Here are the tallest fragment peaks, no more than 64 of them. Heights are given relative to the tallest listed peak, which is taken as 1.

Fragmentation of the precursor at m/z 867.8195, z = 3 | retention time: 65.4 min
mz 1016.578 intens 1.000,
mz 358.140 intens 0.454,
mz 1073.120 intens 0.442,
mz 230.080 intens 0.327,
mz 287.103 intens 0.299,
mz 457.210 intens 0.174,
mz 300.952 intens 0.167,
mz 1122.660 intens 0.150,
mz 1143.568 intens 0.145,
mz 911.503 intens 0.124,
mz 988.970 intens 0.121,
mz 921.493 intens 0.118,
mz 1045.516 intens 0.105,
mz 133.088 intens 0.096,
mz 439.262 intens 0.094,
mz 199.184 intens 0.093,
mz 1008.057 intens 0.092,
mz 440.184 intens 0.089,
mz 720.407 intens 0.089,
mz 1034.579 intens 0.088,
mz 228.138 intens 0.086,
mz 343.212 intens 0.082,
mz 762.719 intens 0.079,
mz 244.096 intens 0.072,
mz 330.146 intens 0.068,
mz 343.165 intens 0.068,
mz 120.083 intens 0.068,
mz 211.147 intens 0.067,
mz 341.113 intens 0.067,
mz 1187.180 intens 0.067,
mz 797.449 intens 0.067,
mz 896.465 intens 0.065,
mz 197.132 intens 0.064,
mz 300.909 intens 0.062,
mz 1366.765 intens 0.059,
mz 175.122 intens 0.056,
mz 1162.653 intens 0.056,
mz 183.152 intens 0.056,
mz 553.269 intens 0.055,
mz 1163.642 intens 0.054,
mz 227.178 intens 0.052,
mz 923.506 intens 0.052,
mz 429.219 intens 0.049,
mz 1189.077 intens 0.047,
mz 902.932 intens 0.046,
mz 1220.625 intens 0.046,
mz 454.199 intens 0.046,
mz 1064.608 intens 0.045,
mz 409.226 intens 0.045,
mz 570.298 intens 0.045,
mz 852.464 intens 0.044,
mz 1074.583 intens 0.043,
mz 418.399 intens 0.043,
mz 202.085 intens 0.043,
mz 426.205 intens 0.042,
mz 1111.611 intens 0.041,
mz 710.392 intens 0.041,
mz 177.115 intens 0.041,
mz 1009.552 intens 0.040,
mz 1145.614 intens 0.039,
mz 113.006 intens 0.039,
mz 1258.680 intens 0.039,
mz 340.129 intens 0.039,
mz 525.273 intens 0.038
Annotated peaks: 175.122 (y1) | 409.226 (y3) | 720.407 (y6) | 921.493 (y8) | 1034.579 (y9) | 1162.653 (y10) | 1366.765 (y12) | 797.449 (y14²⁺) | 911.503 (y16²⁺) | 1016.578 (y18²⁺) | 1073.120 (y19²⁺) | 1122.660 (y20²⁺) | 230.080 (b2) | 287.103 (b3) | 358.140 (b4) | 457.210 (b5) | 570.298 (b6) | 1008.057 (y18-NH3²⁺) | 1064.608 (y19-NH3²⁺) | 340.129 (b4-H2O) | 341.113 (b4-NH3) | 440.184 (b5-NH3) | 553.269 (b6-NH3) | 202.085 (a2) | 330.146 (a4) | 183.152 (internal-LP-CO) | 199.184 (internal-IL-CO) | 211.147 (internal-LP) | 227.178 (internal-IL) | 228.138 (internal-LN) | 244.096 (internal-DGA) | 343.165 (internal-DLN) | 439.262 (internal-PILD) | 120.083 (imm F)
Possible identities:
* NDGAVLPILDLNGFKISNPTIFSR [confident]
Theoretical neutral mass: 2600.3962 Da | Precursor error: +15.5 ppm | Bond coverage: 14 of 23 | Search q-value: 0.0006

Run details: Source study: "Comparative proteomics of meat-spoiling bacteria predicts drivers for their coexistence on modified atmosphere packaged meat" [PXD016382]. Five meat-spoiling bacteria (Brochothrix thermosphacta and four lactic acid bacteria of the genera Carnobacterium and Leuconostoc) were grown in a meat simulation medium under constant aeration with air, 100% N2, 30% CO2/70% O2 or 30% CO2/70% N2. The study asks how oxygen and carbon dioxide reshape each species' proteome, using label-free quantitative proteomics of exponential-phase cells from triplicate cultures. Enzymatic digestion was performed using trypsin. Spectra from Q Exactive HF-X, fragmentation method HCD.